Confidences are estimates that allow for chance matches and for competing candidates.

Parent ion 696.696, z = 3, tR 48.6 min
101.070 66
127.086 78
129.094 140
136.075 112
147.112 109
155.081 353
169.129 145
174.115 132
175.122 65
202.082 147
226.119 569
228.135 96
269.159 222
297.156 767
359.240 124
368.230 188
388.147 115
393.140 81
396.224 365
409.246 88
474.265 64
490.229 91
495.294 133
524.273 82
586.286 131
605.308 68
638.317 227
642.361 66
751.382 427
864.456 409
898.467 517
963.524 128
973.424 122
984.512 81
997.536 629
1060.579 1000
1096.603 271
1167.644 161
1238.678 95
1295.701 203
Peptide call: NSADVVLNSQPVLNYDALR, probability 99%
Theoretical neutral mass: 2087.0647 Da; Matched intensity: 32%; Precursor neutral mass: 2087.066 Da
Marked peaks: 1060.579 = y(9), 751.382 = y(6), 864.456 = y(7), 202.082 = b(2), 586.286 = b(6), 963.524 = y(8), 359.240 = y(3), 388.147 = b(4), 136.075 = imm. Y, 393.140 = int. NYD, 101.070 = imm. Q, 175.122 = y(1), 474.265 = y(4)

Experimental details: The protease here was trypsin.